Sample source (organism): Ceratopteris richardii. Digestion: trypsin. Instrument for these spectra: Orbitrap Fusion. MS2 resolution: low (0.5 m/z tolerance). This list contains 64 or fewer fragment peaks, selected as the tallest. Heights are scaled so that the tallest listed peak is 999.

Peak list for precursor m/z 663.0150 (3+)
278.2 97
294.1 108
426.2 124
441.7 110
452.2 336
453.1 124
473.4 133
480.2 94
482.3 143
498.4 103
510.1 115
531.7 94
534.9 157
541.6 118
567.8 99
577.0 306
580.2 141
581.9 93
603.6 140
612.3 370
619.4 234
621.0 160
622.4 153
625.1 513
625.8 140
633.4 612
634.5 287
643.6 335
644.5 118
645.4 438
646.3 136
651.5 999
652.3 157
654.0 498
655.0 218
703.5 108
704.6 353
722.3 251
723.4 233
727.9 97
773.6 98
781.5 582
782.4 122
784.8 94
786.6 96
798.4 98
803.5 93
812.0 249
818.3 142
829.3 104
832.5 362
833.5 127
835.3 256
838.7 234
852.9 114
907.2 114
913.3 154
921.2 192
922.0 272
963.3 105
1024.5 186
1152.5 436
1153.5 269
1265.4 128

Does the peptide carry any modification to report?
Yes: oxidation on M18.

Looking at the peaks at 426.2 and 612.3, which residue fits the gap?
The gap equals 186.1 and corresponds to tryptophan (W), which has a residue mass of 186.1.

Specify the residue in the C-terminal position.
Lysine (K)

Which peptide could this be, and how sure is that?
GGPITWADLIQIAAQSAM[Oxidation]K (0.99)

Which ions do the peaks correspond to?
[(294.1, "y2"), (426.2, "b5"), (452.2, "y4"), (453.1, "y4+i"), (482.3, "y9^2"), (567.8, "b11-H2O^2"), (577.0, "b11^2"), (580.2, "y5"), (612.3, "b6"), (633.4, "b12^2"), (704.6, "b14^2"), (722.3, "y7"), (781.5, "y14^2"), (798.4, "b8"), (812.0, "b16^2"), (835.3, "y8"), (921.2, "b18^2"), (1024.5, "b10"), (1152.5, "b11"), (1153.5, "b11+i")]

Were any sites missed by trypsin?
No missed cleavages.

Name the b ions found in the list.
b5, b6, b8, b10, b11, b12, b14, b16 and b18.

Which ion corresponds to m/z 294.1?
It is y2 at m/z 294.1: the last 2 residues (MK), charge 1+.